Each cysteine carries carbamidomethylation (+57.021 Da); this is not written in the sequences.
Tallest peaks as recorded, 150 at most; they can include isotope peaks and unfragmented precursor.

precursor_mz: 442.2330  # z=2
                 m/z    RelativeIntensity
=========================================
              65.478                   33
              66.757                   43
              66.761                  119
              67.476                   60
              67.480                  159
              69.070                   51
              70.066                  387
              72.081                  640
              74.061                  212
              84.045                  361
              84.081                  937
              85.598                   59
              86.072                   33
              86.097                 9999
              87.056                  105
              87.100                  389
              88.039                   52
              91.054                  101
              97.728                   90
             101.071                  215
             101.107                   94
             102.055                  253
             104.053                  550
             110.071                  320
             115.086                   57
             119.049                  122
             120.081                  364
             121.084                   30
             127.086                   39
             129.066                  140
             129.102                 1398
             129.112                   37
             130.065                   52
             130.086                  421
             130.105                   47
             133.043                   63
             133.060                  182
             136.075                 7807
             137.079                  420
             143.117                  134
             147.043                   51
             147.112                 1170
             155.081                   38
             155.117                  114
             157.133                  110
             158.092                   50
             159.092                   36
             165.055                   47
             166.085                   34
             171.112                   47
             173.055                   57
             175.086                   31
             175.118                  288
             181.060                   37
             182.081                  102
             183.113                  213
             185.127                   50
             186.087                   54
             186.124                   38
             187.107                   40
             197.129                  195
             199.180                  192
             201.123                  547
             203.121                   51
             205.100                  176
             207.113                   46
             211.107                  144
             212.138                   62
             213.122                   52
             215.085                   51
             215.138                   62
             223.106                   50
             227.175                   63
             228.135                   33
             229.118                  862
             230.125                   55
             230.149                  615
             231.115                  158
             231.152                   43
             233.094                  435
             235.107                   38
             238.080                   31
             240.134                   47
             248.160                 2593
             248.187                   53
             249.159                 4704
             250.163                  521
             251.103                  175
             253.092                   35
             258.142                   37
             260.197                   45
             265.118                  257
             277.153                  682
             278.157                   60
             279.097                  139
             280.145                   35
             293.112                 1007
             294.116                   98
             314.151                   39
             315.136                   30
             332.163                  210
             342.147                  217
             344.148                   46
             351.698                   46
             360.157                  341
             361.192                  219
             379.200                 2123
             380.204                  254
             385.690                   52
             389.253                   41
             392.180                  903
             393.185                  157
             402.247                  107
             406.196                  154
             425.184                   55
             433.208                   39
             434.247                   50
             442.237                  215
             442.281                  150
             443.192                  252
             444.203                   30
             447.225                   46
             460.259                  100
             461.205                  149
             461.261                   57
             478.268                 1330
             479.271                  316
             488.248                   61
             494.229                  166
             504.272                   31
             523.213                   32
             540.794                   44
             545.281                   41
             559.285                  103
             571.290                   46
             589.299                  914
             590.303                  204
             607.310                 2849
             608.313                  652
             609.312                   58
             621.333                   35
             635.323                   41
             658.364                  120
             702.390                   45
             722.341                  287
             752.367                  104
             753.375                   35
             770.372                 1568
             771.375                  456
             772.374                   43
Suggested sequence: LYEVMTK (confident)
Formula: C40H66N8O12S
Mass error: -0.7 ppm
Share of listed intensity explained: 86%
Identified fragments:
ion	m/z
immonium V	72.08
immonium T	74.06
immonium E-H2O	84.05
immonium K-NH3	84.08
immonium L/I	86.10
immonium L/I 13C	87.10
immonium K	101.11
immonium E	102.06
immonium M	104.05
y1-H2O	129.10
y1-NH3	130.09
immonium Y	136.08
immonium Y 13C	137.08
y1	147.11
internal EV-CO	201.12
internal VM-CO	203.12
internal MT-CO	205.10
internal EV-H2O	211.11
internal MT-H2O	215.09
internal EV	229.12
y2-H2O	230.15
internal VM	231.12
y2-H2O 13C	231.15
internal MT	233.09
y2	248.16
a2	249.16
a2 13C	250.16
internal YE-CO	265.12
b2	277.15
b2 13C	278.16
internal YE	293.11
internal YE 13C	294.12
internal VMT-H2O	314.15
internal VMT	332.16
internal EVM-H2O	342.15
internal EVM	360.16
y3-H2O	361.19
y3	379.20
y3 13C	380.20
y6++	385.69
internal YEV	392.18
internal YEV 13C	393.19
b3	406.20
y4-H2O	460.26
internal EVMT	461.21
y4-H2O 13C	461.26
y4	478.27
y4 13C	479.27
y5-H2O	589.30
y5-H2O 13C	590.30
y5	607.31
y5 13C	608.31
y5 13C2	609.31
y6-H2O	752.37
y6-H2O 13C	753.38
y6	770.37
y6 13C	771.38
y6 13C2	772.37

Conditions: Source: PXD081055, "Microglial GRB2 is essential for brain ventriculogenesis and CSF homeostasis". Sampled organism(s): Mus musculus. Recorded for this sample: material: whole brain; genotype: microglia-specific Grb2 knockout (Cx3cr1-Cre Grb2 fl/fl); health: hydrocephalus. Cleaved with trypsin. Spectra were acquired by HCD fragmentation; the instrument was Q Exactive Plus.